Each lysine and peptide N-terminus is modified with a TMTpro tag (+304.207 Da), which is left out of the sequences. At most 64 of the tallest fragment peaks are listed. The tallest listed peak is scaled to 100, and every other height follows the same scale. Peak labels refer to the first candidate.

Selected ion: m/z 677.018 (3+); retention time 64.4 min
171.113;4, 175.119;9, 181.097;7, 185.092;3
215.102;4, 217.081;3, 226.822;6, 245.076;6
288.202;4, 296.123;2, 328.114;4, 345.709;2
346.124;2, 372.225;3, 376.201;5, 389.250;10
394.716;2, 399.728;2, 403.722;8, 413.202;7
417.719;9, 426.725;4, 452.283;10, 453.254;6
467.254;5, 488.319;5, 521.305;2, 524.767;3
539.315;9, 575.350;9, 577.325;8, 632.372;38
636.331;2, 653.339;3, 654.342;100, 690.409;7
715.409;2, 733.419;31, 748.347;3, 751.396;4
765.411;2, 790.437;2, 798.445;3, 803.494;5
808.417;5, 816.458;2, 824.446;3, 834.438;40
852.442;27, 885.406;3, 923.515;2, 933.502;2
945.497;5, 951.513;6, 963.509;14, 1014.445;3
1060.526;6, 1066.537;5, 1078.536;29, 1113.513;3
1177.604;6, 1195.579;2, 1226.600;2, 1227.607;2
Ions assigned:
175.119 → y1
215.102 → internal-VD
217.081 → internal-DE-CO
245.076 → internal-DE
288.202 → y2
328.114 → internal-DET-H2O
346.124 → internal-DET
372.225 → y3-NH3
389.250 → y3
413.202 → internal-DPTV
452.283 → b1
488.319 → y4
521.305 → b2-H2O
539.315 → b2
575.350 → y5
632.372 → y6
636.331 → b3-H2O
654.342 → b3
715.409 → y7-H2O
733.419 → y7
751.396 → b4
816.458 → y8-H2O
824.446 → a5
834.438 → b5-H2O
852.442 → b5
923.515 → a6
933.502 → b6-H2O
945.497 → y9-H2O
951.513 → b6
963.509 → y9
1060.526 → y10-H2O
1066.537 → b7
1078.536 → y10
1177.604 → y11
1195.579 → b8
Interpretation: FSDPTVDETTGSVTLR
Conf.: 0.99
Not ruled out: none in contention
PTMs: only the fixed ones; Monoisotopic mass: 2028.0336 Da; Share of listed intensity explained: 78%; Bond coverage: 15 of 15; Order not fixed by the main ion series: none
Further peaks fit a co-eluting peptide: GNTILLVEHDEDTIR, charge 3, m/z 677.03; its peaks: b3 577.325, b4 690.409, y6 748.347, b5 803.494, y7 885.406, y8 1014.445, y9 1113.513, y10 1226.600

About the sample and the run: Protein cleavage by trypsin. Measured on Orbitrap Fusion Lumos.